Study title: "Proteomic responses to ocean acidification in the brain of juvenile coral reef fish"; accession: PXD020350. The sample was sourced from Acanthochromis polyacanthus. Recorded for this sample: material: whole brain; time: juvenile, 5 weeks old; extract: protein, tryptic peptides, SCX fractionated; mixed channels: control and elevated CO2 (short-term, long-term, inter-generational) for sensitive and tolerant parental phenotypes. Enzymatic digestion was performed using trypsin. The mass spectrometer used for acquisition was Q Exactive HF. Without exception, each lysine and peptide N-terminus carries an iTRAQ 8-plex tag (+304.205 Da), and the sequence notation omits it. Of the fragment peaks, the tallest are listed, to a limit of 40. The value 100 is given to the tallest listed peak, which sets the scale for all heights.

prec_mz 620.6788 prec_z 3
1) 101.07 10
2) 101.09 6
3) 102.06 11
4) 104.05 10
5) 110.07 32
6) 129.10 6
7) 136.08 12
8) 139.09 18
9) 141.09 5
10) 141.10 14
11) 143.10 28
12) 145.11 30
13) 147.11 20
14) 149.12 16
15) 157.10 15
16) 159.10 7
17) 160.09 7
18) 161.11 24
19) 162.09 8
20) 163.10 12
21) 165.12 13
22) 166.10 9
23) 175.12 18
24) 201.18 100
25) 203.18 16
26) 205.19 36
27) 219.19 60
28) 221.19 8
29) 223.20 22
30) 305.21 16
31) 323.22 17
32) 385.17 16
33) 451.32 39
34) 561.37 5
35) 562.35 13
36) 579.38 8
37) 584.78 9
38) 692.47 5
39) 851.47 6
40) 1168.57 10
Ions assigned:
mz,ion
101.07,immonium Q
102.06,immonium E
104.05,immonium M
451.32,y(1)+
561.37,y(2)-H2O+
562.35,y(2)-NH3+
579.38,y(2)+
584.78,b(7)++
692.47,y(3)+
851.47,b(4)+
1168.57,b(7)+
Sequence: RNEFMGELQK
Posterior probability: 90%
Calculated monoisotopic mass: 1859.0185 Da; Share of listed intensity explained: 18%; Cleavages seen: 4 of 9; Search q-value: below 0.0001; Neutral mass: 1859.015 Da; Order taken from the database: R1-F4, M5-E7